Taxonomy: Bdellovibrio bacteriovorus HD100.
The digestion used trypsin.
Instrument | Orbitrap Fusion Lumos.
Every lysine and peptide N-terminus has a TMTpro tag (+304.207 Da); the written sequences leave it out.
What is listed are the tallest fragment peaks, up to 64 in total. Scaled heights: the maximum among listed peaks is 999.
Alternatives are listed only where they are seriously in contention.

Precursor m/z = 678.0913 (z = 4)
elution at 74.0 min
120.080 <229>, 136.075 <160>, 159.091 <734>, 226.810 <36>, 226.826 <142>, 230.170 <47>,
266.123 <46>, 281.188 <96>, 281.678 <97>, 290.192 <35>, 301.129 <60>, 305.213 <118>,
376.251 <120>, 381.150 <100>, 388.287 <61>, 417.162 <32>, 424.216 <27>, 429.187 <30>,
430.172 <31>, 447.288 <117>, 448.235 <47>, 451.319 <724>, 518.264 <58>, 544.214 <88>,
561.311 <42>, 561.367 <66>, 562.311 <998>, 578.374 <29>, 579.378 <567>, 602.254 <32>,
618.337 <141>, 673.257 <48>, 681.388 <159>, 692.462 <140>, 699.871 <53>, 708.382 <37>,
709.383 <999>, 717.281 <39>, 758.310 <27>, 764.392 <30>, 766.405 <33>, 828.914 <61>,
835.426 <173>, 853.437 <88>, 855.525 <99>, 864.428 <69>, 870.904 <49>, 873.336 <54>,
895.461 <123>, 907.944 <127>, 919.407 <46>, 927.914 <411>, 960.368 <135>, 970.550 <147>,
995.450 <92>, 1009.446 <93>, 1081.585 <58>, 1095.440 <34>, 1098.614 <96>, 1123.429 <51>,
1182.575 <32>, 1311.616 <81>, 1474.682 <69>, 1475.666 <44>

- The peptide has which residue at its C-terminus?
  K = lysine.

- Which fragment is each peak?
  * 451.319 = y1 +K
* 579.378 = y2 +Q
* 290.192 = y2^2
* 692.462 = y3 +L
* 855.525 = y4 +Y
* 970.550 = y5 +D
* 1098.614 = y6 +Q
* 618.337 = y7^2 +H
* 699.871 = y8^2 +Y
* 764.392 = y9^2 +E
* 828.914 = y10^2 +E
* 864.428 = y11^2 +A
* 907.944 = y12^2 +S
* 376.251 = b1 +A
* 447.288 = b2 +A
* 562.311 = b3 +D
* 709.383 = b4 +F
* 895.461 = b5 +W
* 1182.575 = b8 +SAE
* 1311.616 = b9 +E
* 1474.682 = b10 +Y
* 927.914 = b13^2 +HQD
* 1009.446 = b14^2 +Y
* 561.367 = y2-18
* 281.678 = y2-17^2
* 1081.585 = y6-17
* 919.407 = b13-17^2
* 681.388 = a4
* 266.123 = int. HQ
* 301.129 = int. YH
* 381.150 = int. HQD
* 417.162 = int. SAEE
* 429.187 = int. YHQ
* 430.172 = int. EYH
* 544.214 = int. YHQD
* 120.080 = Imm-F
* 136.075 = Imm-Y
* 159.091 = Imm-W
* 305.213 = whole tag

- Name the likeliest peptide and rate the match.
  AADFWSAEEYHQDYLQK
How sure: 99%

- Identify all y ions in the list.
  y1, y2, y3, y4, y5, y6, y7, y8, y9, y10, y11 and y12.